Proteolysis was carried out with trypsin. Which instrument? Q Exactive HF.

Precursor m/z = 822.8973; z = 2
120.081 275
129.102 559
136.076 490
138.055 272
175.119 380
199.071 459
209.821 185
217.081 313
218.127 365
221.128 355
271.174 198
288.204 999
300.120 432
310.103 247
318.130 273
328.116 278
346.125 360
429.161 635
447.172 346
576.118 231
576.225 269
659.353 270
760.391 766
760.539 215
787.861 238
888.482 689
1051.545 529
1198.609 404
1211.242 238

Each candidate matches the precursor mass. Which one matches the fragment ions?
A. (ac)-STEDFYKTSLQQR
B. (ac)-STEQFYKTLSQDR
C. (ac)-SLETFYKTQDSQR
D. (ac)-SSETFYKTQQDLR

(ac)-SSETFYKTQQDLR, candidate D. Matched b and y ions: 1 for A, 1 for B, 1 for C and 10 for D.

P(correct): 99%
Matched peaks: 120.081 imm F, 136.076 imm Y, 175.119 y1, 199.071 b2-18, 217.081 b2, 271.174 y2-17, 288.204 y2, 318.130 a3, 328.116 b3-18, 346.125 b3, 429.161 b4-18, 447.172 b4, 576.225 b5-18, 659.353 y5, 760.391 y6, 888.482 y7, 1051.545 y8, 1198.609 y9